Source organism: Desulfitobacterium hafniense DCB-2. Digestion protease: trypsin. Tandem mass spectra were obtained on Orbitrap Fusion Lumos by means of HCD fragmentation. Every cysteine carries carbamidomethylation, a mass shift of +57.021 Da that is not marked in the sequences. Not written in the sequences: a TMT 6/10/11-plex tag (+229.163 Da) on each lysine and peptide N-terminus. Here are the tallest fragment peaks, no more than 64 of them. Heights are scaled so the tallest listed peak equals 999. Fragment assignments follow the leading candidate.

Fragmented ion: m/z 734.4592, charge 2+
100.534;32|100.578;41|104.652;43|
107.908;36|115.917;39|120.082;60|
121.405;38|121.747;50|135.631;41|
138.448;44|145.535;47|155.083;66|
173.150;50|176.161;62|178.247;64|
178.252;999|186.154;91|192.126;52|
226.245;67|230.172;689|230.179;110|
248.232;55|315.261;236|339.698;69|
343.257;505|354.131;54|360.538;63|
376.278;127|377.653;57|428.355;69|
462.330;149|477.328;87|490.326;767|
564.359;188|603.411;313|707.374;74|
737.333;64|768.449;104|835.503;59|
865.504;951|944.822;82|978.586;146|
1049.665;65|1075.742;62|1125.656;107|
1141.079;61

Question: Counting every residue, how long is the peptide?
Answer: 9 amino acid residues.

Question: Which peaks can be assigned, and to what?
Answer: imm F at 120.08, internal PG at 155.08, cleaved tag at 230.17, a1 at 315.26, b1 at 343.26, y1 at 376.28, a2 at 462.33, y2 at 477.33, b2 at 490.33, y3 at 564.36, b3 at 603.41, y5 at 768.45, y6 at 865.50, y7 at 978.59, y8 at 1125.66

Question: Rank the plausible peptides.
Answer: LFLPGFSTK (prob. 99%)

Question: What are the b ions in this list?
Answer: b1, b2 and b3.

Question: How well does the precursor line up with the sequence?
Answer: The m/z calculates to 734.4524, so the error is +9.2 ppm.

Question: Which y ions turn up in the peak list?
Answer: y1, y2, y3, y5, y6, y7 and y8.

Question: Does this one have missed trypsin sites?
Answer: None present.